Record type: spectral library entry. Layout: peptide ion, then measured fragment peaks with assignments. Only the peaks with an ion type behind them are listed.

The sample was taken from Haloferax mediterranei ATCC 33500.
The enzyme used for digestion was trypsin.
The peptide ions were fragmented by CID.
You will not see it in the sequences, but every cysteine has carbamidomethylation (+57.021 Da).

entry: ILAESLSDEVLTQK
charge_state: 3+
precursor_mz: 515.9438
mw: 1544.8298
mz_array: [60.044,72.080,86.096,88.039,101.069,102.055,147.112,199.181,201.122,227.174,245.075,275.169,288.115,358.206,376.220,427.248,460.239,489.303,514.288,588.369,717.407,829.428,919.466,958.473]
intensity_array: [66,1000,710,77,69,240,77,134,114,51,105,177,71,122,122,68,66,318,103,235,81,53,95,83]
assignment: ["imm. S","imm. V","imm. L/I","imm. D","imm. Q","imm. E","y(1)","a(2)","int(SL)","b(2)","int(DE)","y(2)","int(AES)","y(3)-H2O","y(3)","b(4)","y(8)(2+)","y(4)","b(5)","y(5)","y(6)","b(8)","y(8)","b(9)"]
Confidence: good